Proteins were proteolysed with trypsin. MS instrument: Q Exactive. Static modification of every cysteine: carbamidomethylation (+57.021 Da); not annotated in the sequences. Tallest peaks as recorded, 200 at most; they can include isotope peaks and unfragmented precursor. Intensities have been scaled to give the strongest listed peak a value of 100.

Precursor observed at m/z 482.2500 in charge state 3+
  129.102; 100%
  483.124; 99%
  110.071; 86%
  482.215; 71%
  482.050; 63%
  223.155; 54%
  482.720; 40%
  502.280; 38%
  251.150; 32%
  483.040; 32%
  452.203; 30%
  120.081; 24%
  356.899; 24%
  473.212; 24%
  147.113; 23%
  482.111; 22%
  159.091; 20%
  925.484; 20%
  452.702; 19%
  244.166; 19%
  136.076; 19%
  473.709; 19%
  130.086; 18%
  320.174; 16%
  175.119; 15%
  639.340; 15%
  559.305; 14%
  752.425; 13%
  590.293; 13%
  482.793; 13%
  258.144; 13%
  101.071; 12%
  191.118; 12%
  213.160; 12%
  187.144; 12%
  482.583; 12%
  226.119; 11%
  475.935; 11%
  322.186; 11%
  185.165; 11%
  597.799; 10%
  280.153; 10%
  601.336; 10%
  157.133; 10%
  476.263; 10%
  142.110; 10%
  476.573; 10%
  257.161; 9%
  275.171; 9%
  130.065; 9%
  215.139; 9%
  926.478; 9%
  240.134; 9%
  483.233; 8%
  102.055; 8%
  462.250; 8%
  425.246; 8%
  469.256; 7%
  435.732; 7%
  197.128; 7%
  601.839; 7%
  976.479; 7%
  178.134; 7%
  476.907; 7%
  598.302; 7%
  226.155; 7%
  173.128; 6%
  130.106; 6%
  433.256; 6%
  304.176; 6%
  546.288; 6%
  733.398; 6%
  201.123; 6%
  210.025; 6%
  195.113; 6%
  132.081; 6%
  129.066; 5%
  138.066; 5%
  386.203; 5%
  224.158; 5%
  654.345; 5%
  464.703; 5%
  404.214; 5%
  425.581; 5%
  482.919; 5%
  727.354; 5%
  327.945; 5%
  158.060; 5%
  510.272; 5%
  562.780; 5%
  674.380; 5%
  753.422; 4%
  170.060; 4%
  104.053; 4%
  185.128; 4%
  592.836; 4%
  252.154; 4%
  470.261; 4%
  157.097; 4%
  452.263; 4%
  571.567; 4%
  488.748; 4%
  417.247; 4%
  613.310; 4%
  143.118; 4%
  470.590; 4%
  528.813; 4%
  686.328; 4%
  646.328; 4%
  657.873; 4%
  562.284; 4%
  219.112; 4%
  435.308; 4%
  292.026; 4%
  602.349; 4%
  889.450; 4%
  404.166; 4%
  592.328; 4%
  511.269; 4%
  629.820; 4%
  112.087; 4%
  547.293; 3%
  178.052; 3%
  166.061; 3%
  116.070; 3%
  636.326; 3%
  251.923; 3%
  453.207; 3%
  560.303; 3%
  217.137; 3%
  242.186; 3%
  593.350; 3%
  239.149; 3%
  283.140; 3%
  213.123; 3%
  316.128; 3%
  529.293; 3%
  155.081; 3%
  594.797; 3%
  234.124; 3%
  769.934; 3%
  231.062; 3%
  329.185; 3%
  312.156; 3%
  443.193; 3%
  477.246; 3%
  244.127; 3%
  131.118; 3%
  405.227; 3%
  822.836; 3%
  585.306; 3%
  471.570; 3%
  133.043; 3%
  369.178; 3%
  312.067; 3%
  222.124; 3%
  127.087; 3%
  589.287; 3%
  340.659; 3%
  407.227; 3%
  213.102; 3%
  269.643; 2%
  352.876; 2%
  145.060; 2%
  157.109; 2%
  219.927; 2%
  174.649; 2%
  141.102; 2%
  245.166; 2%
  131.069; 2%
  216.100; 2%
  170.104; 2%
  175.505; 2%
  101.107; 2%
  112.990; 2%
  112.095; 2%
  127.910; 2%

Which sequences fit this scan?
HIAFSGNKWEQK, 99%

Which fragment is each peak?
{"147.113": "y1", "275.171": "y2", "404.214": "y3", "590.293": "y4", "889.450": "y7", "976.479": "y8", "488.748": "y8^2", "562.284": "y9^2", "597.799": "y10^2", "654.345": "y11^2", "251.150": "b2", "322.186": "b3", "469.256": "b4", "613.310": "b6", "727.354": "b7", "129.102": "y1-H2O", "130.086": "y1-NH3", "257.161": "y2-H2O", "258.144": "y2-NH3", "386.203": "y3-H2O", "589.287": "y10-NH3^2", "304.176": "b3-H2O", "269.643": "b5-H2O^2", "223.155": "a2", "476.573": "parent-NH3^3", "101.071": "Q immonium", "101.107": "K immonium", "102.055": "E immonium", "110.071": "H immonium", "120.081": "F immonium", "159.091": "W immonium", "130.106": "y1-H2O isotope", "224.158": "a2 isotope", "252.154": "b2 isotope", "470.261": "b4 isotope", "476.907": "parent-NH3^3 isotope", "598.302": "y10^2 isotope"}

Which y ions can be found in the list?
y1, y2, y3, y4, y7, y8, y9, y10 and y11.

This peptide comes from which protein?
Large ribosomal subunit protein uL13m (MRPL13, Q9BYD1, Homo sapiens), residues 64 to 75 (shared; other genes: 1).